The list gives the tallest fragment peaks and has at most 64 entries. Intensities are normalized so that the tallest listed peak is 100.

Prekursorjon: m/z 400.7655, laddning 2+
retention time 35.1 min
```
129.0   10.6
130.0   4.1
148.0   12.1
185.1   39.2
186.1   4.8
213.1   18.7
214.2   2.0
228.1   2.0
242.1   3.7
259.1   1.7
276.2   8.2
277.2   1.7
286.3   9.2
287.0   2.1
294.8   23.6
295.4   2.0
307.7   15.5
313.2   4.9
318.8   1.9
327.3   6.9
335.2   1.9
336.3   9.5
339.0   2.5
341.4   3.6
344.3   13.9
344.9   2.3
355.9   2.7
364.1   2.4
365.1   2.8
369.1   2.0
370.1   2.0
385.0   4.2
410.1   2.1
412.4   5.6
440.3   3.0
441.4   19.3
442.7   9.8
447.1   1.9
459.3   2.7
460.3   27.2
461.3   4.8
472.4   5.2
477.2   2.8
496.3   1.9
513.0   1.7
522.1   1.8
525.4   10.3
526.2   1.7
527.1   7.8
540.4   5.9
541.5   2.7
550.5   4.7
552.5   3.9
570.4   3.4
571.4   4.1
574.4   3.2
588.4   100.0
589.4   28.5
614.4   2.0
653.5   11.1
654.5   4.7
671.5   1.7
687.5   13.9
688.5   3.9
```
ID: IVKALKE, strong, 95%
Mods: none; Elemental formula: C37H69N9O10; Calculated monoisotopic mass: 799.5167 Da; Precursor mass error: -0.4 ppm; Share of listed intensity explained: 65%; Cleavages seen: 6 of 6; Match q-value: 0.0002; Protein's organism: Schizosaccharomyces pombe; Neutral mass: 799.516 Da
Assigned peaks: 148.0: y1 | 185.1: a2 | 213.1: b2 | 276.2: y2 | 294.8: y5++ | 313.2: a3 | 341.4: b3 | 344.3: y6++ | 412.4: b4 | 460.3: y4 | 461.3: y4 isotope | 525.4: b5 | 526.2: b5 isotope | 570.4: y5-H2O | 571.4: y5-NH3 | 588.4: y5 | 589.4: y5 isotope | 653.5: b6 | 654.5: b6 isotope | 687.5: y6 | 688.5: y6 isotope

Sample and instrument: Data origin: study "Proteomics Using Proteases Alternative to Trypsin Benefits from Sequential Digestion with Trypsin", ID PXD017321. The sample comes from Schizosaccharomyces pombe OY26. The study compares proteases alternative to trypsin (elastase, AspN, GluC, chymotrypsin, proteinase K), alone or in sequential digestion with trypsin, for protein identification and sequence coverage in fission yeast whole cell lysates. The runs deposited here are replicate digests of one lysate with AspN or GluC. The sample: strain: oy26; material: whole cell lysate; extract: in-gel digest with GluC. Peptides were generated by digestion with Glu-C. MS instrument: LTQ Orbitrap Elite | fragmentation: CID. MS2 resolution: low (0.5 m/z tolerance).